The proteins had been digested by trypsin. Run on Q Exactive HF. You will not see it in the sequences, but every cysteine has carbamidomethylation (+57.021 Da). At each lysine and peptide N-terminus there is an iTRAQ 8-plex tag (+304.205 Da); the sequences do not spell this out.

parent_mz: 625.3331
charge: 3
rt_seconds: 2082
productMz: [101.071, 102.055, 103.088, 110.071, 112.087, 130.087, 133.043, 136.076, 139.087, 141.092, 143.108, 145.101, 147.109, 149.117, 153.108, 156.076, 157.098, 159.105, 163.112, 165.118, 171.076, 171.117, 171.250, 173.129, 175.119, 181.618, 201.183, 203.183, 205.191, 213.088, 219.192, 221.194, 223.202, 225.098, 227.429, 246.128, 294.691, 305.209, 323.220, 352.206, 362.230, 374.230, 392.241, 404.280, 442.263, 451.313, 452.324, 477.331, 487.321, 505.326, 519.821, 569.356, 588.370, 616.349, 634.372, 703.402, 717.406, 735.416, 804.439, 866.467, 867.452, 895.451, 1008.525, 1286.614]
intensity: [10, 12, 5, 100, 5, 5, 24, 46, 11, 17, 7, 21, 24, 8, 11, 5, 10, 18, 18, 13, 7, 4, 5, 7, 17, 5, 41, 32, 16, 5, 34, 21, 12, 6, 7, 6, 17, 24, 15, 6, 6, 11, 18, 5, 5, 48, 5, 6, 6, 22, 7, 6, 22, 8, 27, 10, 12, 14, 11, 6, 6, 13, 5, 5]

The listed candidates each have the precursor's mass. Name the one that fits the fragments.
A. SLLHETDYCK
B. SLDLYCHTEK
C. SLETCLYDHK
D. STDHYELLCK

C, namely SLETCLYDHK. b and y ions that find a matching peak: 3 for A, 3 for B, 13 for C and 2 for D.

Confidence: 99%
Identified fragments:
102.055  imm(E)
110.071  imm(H)
133.043  imm(C(cam))
136.076  imm(Y)
294.691  y2 2+
305.209  tag ion
352.206  y3 2+
392.241  b1
451.313  y1
477.331  a2
487.321  b2-H2O
505.326  b2
588.370  y2
616.349  b3-H2O
634.372  b3
703.402  y3
717.406  b4-H2O
735.416  b4
866.467  y4
867.452  a5
895.451  b5
1008.525  b6
1286.614  b8